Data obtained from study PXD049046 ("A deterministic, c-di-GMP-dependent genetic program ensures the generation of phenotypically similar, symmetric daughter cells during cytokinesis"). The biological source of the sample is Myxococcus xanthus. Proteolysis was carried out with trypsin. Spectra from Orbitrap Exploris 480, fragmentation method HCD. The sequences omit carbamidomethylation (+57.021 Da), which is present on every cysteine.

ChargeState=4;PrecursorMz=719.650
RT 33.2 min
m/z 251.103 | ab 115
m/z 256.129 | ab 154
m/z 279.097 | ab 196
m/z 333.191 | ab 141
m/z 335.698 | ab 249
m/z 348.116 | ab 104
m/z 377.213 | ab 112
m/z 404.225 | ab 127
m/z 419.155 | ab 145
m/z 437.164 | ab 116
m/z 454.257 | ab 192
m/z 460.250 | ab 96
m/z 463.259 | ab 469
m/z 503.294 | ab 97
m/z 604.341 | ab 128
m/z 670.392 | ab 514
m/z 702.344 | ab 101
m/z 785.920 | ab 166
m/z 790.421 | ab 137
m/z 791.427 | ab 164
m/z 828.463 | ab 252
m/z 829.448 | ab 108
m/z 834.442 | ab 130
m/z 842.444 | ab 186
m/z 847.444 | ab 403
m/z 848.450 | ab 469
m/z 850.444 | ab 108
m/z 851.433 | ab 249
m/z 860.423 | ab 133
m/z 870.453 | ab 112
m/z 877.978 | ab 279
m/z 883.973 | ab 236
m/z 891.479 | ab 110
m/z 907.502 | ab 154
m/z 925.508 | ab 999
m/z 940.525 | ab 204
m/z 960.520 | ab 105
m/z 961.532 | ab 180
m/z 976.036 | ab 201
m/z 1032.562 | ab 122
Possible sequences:
#1 VPPPEPPRKDPWTVLGIAPGTPLDVAR, probability 90%
Chemical formula: C133H211N35O36 | Calculated monoisotopic mass: 2874.5756 Da | Share of listed intensity explained: 50% | Source protein: DnaJ domain protein (MXAN_0645, Q1DEL0) | Protein positions: 189-215 | Organism: Myxococcus xanthus | Precursor neutral mass: 2874.571 Da
Assignments: 256.129: int. PGT, 335.698: y6^2, 377.213: y7-18^2, 404.225: b11^3, 454.257: y9-18^2, 460.250: y4, 463.259: y9^2, 670.392: y6, 790.421: b14-17^2, 828.463: y8, 883.973: b16^2, 907.502: y9-18, 925.508: y9, 940.525: b17^2, 976.036: b18^2